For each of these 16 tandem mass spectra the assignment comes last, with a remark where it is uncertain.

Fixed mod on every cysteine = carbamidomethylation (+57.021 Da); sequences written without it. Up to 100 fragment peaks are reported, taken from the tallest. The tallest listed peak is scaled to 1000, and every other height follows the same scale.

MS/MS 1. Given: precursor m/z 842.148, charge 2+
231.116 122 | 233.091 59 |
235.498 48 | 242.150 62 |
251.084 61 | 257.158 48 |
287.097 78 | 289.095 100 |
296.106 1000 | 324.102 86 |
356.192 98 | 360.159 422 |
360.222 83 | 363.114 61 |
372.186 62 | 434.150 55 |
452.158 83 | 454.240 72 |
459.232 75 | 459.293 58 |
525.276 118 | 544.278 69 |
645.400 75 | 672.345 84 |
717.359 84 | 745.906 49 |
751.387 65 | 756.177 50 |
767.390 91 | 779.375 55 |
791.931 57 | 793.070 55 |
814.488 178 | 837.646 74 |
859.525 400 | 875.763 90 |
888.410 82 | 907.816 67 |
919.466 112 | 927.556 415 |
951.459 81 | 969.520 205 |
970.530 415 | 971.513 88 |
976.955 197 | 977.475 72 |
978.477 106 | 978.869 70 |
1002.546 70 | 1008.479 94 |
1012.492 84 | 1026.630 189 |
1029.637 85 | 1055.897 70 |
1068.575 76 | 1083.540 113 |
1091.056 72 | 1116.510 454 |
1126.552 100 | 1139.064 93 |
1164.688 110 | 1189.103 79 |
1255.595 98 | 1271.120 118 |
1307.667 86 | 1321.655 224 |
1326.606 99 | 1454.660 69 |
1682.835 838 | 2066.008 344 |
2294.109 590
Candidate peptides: unidentified

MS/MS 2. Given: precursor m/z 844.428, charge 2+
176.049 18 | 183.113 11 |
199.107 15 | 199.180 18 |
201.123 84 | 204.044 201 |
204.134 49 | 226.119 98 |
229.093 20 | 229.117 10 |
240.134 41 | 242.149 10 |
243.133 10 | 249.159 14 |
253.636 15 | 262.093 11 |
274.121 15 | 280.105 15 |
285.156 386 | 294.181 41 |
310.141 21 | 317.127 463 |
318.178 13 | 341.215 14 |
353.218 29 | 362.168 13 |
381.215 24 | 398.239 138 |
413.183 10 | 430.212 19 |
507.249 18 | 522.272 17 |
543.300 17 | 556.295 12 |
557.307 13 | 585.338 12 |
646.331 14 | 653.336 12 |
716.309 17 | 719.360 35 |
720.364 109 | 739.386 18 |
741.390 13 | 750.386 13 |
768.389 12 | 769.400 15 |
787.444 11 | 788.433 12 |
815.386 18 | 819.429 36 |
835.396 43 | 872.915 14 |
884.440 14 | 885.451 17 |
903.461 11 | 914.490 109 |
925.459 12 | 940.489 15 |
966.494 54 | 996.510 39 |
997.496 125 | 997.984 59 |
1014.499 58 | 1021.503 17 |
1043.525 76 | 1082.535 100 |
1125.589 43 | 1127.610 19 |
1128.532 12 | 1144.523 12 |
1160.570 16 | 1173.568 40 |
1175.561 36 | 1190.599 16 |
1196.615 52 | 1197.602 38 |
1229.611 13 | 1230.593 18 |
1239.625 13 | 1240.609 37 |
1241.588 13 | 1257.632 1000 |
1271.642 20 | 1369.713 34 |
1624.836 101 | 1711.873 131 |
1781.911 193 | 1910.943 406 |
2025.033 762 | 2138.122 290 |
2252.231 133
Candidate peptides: no reliable match

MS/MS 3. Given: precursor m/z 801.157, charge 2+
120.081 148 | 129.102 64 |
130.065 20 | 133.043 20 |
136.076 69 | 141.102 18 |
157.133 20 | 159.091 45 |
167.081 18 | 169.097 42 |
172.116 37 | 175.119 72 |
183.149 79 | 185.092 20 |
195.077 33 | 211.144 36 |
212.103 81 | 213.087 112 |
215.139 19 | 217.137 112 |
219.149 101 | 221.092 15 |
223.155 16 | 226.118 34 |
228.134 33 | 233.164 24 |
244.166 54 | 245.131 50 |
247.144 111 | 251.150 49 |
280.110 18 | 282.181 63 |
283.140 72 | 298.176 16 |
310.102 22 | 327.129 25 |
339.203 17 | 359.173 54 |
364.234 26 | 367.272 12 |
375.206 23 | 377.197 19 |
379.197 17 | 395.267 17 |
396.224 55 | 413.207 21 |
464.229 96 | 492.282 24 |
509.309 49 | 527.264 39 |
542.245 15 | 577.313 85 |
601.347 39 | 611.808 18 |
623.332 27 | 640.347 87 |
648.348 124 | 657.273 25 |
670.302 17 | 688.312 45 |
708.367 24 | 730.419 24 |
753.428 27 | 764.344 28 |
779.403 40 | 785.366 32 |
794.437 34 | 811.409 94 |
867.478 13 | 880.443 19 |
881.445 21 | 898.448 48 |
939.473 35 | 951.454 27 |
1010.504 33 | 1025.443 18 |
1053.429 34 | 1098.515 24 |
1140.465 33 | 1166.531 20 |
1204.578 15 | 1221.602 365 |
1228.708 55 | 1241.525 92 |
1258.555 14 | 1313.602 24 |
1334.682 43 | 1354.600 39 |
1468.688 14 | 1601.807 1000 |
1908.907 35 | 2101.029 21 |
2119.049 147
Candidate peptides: unidentified

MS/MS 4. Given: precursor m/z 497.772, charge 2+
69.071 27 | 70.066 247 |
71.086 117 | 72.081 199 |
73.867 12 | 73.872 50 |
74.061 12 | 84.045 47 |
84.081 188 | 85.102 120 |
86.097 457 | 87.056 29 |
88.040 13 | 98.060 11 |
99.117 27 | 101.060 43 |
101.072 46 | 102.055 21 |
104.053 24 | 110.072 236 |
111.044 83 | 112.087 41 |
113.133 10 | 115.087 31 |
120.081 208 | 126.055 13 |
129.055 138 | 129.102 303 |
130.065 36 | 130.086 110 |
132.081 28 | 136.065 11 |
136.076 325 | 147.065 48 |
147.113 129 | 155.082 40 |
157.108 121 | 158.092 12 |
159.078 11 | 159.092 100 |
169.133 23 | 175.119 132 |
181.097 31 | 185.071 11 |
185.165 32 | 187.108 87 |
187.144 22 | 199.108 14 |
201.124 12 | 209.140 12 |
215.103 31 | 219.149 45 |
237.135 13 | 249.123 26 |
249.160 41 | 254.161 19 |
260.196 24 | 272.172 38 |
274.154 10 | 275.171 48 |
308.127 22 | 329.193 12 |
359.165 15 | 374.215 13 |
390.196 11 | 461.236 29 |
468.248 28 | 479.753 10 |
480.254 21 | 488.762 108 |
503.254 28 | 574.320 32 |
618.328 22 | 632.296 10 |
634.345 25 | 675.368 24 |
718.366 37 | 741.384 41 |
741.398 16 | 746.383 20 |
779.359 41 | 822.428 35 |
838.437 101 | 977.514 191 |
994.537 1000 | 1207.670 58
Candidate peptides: unassigned

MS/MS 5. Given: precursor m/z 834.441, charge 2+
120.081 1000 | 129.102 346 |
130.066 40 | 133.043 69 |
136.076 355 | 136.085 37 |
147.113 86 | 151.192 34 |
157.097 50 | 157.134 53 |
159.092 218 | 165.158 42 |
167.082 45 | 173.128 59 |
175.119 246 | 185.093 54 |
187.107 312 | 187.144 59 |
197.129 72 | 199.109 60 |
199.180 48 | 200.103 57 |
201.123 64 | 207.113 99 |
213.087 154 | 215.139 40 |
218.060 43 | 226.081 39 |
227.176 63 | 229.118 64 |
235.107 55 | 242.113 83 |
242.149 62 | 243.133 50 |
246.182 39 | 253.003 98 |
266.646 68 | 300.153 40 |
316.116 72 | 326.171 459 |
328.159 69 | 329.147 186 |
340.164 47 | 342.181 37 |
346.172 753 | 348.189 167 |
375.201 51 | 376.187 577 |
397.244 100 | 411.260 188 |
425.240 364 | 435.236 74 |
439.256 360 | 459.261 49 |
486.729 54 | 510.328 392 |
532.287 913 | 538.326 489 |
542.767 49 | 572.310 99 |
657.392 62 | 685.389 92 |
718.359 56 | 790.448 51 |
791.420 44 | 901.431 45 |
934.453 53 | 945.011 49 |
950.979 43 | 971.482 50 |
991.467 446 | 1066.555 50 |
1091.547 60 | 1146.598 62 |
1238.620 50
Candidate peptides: no reliable match

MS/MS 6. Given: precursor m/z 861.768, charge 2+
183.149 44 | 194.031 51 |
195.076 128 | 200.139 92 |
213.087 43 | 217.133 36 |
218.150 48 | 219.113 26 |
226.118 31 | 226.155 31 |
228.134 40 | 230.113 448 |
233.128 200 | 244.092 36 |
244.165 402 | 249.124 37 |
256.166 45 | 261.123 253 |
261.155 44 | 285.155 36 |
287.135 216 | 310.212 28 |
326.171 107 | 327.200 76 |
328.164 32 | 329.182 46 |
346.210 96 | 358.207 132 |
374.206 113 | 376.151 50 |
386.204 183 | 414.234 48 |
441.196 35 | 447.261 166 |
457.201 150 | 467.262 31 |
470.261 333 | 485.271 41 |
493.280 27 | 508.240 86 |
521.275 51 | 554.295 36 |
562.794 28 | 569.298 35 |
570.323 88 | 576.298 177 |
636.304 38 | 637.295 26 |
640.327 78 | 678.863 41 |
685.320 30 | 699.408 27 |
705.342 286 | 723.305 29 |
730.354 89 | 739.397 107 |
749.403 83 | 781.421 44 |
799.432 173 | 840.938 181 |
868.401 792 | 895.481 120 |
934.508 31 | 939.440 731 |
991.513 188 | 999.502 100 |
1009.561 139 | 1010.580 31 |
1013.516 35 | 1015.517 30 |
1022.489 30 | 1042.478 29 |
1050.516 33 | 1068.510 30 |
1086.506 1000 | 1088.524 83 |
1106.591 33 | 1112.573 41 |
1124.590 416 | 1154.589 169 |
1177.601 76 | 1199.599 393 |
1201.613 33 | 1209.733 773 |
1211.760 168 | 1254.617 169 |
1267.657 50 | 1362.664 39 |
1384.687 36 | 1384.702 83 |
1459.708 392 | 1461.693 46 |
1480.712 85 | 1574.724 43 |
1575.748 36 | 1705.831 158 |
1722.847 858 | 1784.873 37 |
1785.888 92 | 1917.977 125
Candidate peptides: no peptide assigned

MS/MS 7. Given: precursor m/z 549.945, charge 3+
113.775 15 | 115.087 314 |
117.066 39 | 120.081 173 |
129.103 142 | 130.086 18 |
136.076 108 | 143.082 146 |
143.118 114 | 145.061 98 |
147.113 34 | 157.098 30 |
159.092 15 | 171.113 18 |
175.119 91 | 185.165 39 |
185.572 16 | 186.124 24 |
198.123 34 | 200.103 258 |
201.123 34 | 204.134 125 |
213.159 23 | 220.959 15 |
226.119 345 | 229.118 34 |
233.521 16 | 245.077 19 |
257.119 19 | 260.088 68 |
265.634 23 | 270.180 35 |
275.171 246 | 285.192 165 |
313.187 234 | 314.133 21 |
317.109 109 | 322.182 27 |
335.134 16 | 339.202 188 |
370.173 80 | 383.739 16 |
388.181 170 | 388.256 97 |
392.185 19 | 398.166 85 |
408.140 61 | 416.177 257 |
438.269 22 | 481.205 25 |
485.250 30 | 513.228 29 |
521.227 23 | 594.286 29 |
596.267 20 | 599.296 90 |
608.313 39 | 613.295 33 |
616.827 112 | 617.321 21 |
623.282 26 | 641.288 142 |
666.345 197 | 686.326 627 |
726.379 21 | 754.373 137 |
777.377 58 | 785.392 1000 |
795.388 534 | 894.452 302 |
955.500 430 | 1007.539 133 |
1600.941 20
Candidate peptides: {"KSMRGGHVM[+15.9949]PVGYGR": "speculative, 35%"}
Peak labels: 136.076 = imm Y, 175.119 = y1+, 198.123 = b2-H2O+, 617.321 = b6+, 726.379 = a7+, 754.373 = b7+, 795.388 = y7+, 894.452 = y8+

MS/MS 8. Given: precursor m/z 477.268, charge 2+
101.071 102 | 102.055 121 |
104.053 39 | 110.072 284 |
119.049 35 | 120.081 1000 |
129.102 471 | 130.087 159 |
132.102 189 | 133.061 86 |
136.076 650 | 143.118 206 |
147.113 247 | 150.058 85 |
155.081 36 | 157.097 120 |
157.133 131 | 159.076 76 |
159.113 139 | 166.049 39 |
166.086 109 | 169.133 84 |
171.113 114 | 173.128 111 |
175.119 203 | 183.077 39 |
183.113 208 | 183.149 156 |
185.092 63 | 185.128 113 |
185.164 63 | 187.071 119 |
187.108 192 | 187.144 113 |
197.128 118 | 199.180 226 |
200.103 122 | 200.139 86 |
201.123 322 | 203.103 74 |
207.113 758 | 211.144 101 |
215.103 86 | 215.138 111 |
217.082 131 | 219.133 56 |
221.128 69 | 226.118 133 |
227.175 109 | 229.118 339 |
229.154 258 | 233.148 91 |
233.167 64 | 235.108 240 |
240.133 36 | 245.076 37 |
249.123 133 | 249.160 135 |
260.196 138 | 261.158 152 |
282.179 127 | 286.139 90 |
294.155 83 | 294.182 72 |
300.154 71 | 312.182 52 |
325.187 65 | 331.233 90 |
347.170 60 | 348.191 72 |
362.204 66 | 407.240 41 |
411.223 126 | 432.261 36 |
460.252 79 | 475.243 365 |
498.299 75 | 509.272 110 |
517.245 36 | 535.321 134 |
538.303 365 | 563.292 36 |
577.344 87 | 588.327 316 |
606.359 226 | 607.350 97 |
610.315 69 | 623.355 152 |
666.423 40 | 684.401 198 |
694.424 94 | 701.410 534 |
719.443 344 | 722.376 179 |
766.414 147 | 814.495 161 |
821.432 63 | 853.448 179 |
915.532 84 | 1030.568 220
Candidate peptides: no peptide assigned

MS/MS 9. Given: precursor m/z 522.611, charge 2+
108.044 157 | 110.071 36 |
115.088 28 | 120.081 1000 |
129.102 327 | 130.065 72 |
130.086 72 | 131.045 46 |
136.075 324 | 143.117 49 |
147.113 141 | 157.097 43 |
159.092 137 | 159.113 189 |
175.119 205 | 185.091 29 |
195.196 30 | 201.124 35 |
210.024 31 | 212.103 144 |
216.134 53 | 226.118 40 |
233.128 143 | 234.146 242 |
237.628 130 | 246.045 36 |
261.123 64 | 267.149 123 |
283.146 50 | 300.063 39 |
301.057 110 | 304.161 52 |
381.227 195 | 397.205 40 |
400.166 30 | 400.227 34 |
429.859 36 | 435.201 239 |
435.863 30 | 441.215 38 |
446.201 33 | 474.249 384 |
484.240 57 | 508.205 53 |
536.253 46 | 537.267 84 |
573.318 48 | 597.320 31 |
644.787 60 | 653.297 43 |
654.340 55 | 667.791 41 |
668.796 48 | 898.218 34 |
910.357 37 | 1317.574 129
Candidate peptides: no reliable match

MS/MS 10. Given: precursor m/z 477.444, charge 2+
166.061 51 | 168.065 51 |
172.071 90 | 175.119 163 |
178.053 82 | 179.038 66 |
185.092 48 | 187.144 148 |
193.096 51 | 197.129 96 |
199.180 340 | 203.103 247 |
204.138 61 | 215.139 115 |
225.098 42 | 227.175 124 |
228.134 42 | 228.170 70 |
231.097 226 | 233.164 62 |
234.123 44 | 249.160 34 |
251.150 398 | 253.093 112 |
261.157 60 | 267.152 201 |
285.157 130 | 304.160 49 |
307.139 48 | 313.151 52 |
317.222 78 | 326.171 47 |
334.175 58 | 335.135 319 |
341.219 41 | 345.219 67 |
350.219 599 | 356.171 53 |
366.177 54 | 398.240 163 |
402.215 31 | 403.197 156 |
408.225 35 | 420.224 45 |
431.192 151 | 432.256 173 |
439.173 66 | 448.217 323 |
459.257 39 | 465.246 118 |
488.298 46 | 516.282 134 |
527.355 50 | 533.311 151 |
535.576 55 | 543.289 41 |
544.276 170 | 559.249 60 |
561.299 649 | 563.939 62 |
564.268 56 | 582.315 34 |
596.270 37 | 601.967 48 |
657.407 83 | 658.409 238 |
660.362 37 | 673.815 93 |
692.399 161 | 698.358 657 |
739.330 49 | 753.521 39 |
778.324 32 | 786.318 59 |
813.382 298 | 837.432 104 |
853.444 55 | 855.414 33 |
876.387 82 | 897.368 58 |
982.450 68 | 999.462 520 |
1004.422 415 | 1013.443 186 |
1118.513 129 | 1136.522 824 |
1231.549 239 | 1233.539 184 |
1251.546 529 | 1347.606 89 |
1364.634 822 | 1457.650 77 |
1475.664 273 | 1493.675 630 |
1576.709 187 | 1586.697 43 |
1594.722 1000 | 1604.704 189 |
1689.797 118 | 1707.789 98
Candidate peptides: no confident match

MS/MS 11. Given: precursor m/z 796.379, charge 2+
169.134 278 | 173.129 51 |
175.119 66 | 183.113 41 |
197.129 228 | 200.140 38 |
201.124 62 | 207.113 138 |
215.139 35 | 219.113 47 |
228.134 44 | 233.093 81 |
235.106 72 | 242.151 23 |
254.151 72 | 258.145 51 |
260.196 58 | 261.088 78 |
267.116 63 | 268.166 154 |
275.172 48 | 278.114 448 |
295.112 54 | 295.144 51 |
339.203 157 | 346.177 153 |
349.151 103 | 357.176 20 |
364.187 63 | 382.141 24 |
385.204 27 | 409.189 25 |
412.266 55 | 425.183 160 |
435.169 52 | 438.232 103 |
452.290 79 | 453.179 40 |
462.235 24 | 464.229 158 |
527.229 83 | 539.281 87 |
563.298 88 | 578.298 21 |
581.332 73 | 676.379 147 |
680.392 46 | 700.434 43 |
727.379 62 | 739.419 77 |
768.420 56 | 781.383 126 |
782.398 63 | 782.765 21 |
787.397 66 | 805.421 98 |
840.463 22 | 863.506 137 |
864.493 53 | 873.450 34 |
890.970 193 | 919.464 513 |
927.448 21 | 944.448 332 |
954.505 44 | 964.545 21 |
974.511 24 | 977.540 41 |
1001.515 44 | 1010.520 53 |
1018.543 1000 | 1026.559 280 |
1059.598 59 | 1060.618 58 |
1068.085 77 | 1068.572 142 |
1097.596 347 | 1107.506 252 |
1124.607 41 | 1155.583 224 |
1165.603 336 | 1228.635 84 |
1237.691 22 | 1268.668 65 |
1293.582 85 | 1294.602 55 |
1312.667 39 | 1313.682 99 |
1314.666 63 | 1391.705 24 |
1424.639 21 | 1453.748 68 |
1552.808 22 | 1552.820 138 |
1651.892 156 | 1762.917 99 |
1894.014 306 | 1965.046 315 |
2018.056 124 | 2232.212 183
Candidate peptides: unidentified

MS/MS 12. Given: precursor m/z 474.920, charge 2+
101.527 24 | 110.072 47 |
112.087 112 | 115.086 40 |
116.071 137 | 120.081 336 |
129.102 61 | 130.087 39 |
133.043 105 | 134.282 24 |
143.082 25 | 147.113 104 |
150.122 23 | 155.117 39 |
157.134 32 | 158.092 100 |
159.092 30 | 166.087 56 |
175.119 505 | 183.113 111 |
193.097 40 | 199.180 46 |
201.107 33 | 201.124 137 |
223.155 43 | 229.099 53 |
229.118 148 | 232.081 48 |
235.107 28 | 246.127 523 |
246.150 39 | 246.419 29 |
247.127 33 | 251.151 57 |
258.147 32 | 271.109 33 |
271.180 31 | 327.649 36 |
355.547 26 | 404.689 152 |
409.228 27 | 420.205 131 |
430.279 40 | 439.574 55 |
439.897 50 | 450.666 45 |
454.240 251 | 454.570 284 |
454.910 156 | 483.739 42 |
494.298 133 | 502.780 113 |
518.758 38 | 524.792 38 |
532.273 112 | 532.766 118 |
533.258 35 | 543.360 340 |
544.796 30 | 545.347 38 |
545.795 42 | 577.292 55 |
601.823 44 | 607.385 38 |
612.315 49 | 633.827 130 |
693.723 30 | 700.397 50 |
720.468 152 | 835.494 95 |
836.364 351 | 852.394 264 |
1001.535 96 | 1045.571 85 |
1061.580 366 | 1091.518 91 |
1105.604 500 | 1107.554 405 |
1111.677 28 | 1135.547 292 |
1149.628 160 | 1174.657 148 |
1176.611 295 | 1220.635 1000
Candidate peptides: unknown

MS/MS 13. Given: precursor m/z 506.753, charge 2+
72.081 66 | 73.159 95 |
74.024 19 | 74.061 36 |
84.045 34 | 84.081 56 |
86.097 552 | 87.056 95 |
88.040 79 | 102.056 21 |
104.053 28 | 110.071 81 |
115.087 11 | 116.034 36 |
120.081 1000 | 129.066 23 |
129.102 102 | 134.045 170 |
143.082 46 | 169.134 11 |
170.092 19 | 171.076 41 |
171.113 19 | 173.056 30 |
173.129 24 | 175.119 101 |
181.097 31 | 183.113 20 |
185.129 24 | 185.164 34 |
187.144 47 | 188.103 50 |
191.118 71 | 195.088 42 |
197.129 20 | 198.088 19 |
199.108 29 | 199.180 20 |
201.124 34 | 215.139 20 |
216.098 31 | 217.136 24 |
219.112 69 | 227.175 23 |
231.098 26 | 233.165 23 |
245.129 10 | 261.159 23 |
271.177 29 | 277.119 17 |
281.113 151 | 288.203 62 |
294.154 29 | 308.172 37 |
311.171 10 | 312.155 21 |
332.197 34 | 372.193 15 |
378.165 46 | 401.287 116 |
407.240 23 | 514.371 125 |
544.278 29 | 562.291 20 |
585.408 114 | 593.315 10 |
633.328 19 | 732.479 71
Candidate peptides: none found

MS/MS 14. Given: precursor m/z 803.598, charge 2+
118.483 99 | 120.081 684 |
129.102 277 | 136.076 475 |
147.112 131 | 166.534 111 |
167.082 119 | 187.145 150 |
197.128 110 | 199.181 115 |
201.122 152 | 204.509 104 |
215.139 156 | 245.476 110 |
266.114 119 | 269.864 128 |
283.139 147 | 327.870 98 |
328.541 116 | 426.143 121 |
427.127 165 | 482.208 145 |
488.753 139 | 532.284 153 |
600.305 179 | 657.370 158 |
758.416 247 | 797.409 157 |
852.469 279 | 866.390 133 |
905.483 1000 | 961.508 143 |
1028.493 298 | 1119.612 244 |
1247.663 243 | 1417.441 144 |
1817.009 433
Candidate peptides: no confident match

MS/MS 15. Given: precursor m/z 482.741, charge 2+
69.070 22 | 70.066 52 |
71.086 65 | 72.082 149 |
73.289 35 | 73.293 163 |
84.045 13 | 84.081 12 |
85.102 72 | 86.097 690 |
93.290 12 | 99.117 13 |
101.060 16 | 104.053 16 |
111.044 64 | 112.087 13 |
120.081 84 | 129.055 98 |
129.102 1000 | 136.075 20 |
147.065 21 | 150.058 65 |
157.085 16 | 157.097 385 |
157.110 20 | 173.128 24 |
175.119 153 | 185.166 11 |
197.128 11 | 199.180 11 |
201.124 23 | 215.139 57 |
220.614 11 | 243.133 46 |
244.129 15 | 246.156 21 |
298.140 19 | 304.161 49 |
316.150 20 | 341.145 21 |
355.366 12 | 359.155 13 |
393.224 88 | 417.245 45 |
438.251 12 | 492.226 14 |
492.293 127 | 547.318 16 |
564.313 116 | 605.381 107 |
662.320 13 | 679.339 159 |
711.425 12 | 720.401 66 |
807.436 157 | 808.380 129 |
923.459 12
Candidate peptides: unassigned

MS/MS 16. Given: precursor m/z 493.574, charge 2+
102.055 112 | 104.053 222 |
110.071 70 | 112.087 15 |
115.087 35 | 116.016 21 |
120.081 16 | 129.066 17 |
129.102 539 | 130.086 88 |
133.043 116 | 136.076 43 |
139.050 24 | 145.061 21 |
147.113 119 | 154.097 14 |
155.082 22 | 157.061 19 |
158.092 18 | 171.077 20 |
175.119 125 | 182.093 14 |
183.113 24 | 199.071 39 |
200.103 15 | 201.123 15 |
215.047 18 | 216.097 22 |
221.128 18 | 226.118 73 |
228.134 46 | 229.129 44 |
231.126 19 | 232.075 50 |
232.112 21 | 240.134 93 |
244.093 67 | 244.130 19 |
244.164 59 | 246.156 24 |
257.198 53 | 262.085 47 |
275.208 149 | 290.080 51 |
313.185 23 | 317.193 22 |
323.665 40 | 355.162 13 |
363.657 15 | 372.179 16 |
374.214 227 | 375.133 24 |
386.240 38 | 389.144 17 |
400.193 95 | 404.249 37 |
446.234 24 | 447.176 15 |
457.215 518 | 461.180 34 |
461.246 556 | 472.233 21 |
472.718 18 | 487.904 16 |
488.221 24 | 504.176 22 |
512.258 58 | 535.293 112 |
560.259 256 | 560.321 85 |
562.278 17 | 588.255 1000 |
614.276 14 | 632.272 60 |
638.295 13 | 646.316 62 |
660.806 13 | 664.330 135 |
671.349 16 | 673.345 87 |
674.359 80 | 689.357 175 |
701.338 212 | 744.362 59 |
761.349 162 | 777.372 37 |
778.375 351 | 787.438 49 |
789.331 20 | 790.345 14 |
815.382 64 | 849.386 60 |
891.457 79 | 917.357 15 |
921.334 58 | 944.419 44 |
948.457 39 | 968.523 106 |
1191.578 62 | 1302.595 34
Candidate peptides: no confident match

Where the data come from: This sample is of Nematostella vectensis origin. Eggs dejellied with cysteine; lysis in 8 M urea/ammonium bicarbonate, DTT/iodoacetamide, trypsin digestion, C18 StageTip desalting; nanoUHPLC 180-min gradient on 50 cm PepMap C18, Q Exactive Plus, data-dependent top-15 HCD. Proteolytic enzyme: trypsin. Where isotope peaks gave a fragment's charge, it was converted to its singly charged m/z.